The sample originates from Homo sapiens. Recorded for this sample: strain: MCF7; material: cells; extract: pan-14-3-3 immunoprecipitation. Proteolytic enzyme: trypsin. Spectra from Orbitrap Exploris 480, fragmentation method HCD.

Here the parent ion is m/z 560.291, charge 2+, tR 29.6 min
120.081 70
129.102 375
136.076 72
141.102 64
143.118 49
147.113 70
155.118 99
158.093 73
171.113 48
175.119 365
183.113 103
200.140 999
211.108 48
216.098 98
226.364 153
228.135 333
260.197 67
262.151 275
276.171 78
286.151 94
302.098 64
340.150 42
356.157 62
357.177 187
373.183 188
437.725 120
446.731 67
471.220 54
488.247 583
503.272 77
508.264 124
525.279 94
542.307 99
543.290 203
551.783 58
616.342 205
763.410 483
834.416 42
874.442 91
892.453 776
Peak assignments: 120.081: immonium F, 158.093: y1-NH3, 175.119: y1, 200.140: a2, 211.108: b2-NH3, 228.135: b2, 262.151: y2, 276.171: int(FK), 340.150: b3-NH3, 357.177: b3, 373.183: y3-H2O, 437.725: y7-H2O^2+, 446.731: y7^2+, 471.220: y4-NH3, 488.247: y4, 503.272: y8^2+, 551.783: prec-NH3^2+, 616.342: y5, 763.410: y6, 874.442: y7-H2O, 892.453: y7
Leading candidate: NIEFKPESR
Assignment confidence: 0.99
Modified residues: none
Chemical formula: C49H78N14O16
Share of listed intensity explained: 72%
Bonds covered: 7 of 8
From protein: Unconventional myosin-Ib (MYO1B, O43795)
Residues: 283-291
Organism: Homo sapiens
Neutral mass: 1118.567 Da
Cleavage: one end was not made by the enzyme